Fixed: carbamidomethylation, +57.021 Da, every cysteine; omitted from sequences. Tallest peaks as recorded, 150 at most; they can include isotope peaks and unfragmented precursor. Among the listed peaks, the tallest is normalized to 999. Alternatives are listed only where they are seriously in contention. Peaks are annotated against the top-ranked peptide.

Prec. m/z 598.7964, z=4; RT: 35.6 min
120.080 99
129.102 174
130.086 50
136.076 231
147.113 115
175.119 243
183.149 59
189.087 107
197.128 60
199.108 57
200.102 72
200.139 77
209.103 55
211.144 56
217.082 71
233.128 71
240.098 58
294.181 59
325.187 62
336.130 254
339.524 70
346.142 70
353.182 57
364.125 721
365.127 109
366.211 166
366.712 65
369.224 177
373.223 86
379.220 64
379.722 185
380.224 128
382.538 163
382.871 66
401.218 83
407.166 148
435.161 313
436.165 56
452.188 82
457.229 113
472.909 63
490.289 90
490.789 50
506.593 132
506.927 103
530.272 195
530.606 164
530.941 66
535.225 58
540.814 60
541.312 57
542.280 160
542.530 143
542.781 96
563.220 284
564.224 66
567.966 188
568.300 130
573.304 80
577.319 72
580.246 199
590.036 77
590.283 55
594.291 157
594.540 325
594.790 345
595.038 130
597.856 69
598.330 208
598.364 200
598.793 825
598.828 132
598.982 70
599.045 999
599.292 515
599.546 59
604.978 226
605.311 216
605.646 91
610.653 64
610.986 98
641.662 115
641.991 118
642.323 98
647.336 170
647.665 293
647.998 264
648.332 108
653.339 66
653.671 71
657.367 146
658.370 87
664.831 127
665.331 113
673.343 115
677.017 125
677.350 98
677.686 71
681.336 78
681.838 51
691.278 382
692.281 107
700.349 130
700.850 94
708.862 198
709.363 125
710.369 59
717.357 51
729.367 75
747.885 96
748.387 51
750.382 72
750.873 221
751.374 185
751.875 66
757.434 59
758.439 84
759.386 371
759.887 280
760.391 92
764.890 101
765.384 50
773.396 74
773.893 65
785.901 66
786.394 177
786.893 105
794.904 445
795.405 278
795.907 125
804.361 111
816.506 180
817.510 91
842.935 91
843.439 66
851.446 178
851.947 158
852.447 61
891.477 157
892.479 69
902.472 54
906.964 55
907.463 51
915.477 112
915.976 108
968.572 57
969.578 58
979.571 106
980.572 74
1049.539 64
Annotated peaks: 175.119 is y1+ +R, 366.211 is y6++, 339.524 is y8+++ +RE, 573.304 is y9++ +E, 382.538 is y9+++, 673.343 is y11++ +AE, 708.862 is y12++ +A, 472.909 is y12+++, 759.386 is y13++ +T, 506.593 is y13+++, 794.904 is y14++ +A, 530.272 is y14+++, 851.446 is y15++ +L, 567.966 is y15+++, 915.477 is y16++ +Q, 610.653 is y16+++, 653.339 is y17+++ +Q, 677.017 is y18+++ +A, 542.280 is y19++++ +H, 364.125 is b3+ +[Gln->pyro-Glu]-QDH, 435.161 is b4+ +A, 563.220 is b5+ +Q, 691.278 is b6+ +Q, 346.142 is b6++, 804.361 is b7+ +L, 664.831 is y11-NH3++, 700.349 is y12-NH3++, 750.382 is y13-H2O++, 750.873 is y13-NH3++, 785.901 is y14-H2O++, 786.394 is y14-NH3++, 842.935 is y15-NH3++, 906.964 is y16-NH3++, 336.130 is a3+, 407.166 is a4+, 535.225 is a5+, 594.291 is prec-H2O++++, 594.540 is prec-NH3++++, 598.793 is prec++++, 200.102 is int(AQ), 209.103 is int(HA), 452.188 is int(DHAQ), 365.127 is b3+ 13C, 366.712 is y6++ 13C, 382.871 is y9+++ 13C, 436.165 is b4+ 13C, 506.927 is y13+++ 13C, 530.606 is y14+++ 13C, 530.941 is y14+++ 13C2, 542.530 is y19++++ 13C, 542.781 is y19++++ 13C2, 564.224 is b5+ 13C, 568.300 is y15+++ 13C, 594.790 is prec-NH3++++ 13C, 595.038 is prec-NH3++++ 13C2, 599.045 is prec++++ 13C, 599.292 is prec++++ 13C2, 599.546 is prec++++ 13C3, 610.986 is y16+++ 13C, 653.671 is y17+++ 13C, 665.331 is y11-NH3++ 13C, 677.350 is y18+++ 13C, 677.686 is y18+++ 13C2, 692.281 is b6+ 13C, 700.850 is y12-NH3++ 13C, 709.363 is y12++ 13C, 751.374 is y13-NH3++ 13C, 751.875 is y13-NH3++ 13C2, 759.887 is y13++ 13C, 760.391 is y13++ 13C2, 786.893 is y14-NH3++ 13C, 795.405 is y14++ 13C, 795.907 is y14++ 13C2, 843.439 is y15-NH3++ 13C, 851.947 is y15++ 13C, 852.447 is y15++ 13C2, 907.463 is y16-NH3++ 13C, 915.976 is y16++ 13C
Suggested sequence: [Gln->pyro-Glu]-QDHAQQLATAAEEREASLRER
Estimated confidence: 0.99
Calculated mass: 2391.1527 Da
Error: +1.6 ppm
Cleavages seen: 13 of 20
Protein: Nuclear mitotic apparatus protein 1 (NUMA1, Q14980)
Protein positions: 579-599
Organism: Homo sapiens
Observed mass: 2391.156 Da

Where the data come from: This one is from Homo sapiens. Protein cleavage by trypsin. For these spectra the fragmentation method was HCD.